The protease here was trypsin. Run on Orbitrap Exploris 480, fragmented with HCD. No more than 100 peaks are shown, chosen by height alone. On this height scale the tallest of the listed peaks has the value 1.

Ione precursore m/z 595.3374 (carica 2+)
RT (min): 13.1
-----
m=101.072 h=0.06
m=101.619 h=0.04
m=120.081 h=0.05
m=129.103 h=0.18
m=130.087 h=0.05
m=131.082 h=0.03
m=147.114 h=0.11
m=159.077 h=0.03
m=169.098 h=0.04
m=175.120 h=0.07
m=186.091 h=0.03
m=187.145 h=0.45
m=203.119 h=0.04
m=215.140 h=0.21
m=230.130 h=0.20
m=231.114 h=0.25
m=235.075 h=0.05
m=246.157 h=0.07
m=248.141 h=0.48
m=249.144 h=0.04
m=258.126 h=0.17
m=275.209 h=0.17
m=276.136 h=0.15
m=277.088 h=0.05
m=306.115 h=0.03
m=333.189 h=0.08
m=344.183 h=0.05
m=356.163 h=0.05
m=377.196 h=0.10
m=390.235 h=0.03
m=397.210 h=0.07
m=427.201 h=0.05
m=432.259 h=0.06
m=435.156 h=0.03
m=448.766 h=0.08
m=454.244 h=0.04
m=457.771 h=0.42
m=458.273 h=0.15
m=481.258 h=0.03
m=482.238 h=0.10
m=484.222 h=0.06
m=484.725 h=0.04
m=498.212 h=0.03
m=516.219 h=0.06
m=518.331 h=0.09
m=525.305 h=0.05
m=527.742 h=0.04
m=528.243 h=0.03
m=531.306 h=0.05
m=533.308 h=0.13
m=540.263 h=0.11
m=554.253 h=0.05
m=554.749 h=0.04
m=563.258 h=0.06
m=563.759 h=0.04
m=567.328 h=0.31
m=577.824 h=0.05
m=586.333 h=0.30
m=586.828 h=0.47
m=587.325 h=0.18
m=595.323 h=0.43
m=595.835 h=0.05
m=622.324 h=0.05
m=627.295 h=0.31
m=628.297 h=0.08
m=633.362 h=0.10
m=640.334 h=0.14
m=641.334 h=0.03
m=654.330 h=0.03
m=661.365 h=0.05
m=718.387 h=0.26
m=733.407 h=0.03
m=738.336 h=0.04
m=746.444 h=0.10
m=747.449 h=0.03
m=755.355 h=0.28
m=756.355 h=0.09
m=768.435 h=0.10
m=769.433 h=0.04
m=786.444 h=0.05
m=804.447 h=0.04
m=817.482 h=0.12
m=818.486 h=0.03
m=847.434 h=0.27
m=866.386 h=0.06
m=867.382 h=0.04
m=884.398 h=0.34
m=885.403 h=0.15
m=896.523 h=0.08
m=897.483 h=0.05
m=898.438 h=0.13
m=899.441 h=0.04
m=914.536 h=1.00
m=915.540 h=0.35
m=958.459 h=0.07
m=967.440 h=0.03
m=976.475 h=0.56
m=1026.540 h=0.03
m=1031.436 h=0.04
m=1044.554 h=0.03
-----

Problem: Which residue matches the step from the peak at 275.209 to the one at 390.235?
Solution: They sit 115.026 apart, and that matches aspartate (D) (residue mass 115.027).

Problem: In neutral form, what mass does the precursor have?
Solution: 1188.660 Da; that is (m/z − 1.00728) times 2.

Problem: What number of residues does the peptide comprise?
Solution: Its length is 10 residues.

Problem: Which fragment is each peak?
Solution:
- 147.114: y(1)
- 275.209: y(2)
- 390.235: y(3)
- 518.331: y(4)
- 633.362: y(5)
- 746.444: y(6)
- 817.482: y(7)
- 914.536: y(8)
- 457.771: y(8)++
- 531.306: y(9)++
- 276.136: b(2)
- 129.103: y(1)-H2O
- 130.087: y(1)-NH3
- 896.523: y(8)-H2O
- 448.766: y(8)-H2O++
- 258.126: b(2)-H2O
- 356.163: b(3)-NH3
- 427.201: b(4)-NH3
- 654.330: b(6)-H2O
- 898.438: b(8)-NH3
- 1026.540: b(9)-NH3
- 101.072: a(1)
- 248.141: a(2)
- 586.333: parent-H2O++
- 586.828: parent-NH3++
- 169.098: internal PA
- 397.210: internal PALD
- 525.305: internal PALDK
- 640.334: internal PALDKD
- 120.081: immonium F
- 249.144: a(2) isotope
- 458.273: y(8)++ isotope
- 587.325: parent-NH3++ isotope
- 641.334: internal PALDKD isotope
- 747.449: y(6) isotope
- 818.486: y(7) isotope
- 899.441: b(8)-NH3 isotope
- 915.540: y(8) isotope

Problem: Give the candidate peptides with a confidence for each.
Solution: QFPALDKDKK
Match probability: 0.99
Alternatives: -
Likely co-fragmented peptide: ASM[Oxidation]EQSYMAR, charge 2, m/z 595.26; its peaks: b(2) 159.077, y(1) 175.120, y(2) 246.157, b(3) 306.115, y(3) 377.196, b(4) 435.156, y(4) 540.263, y(5) 627.295, y(6) 755.355, y(7) 884.398, y(8) 1031.436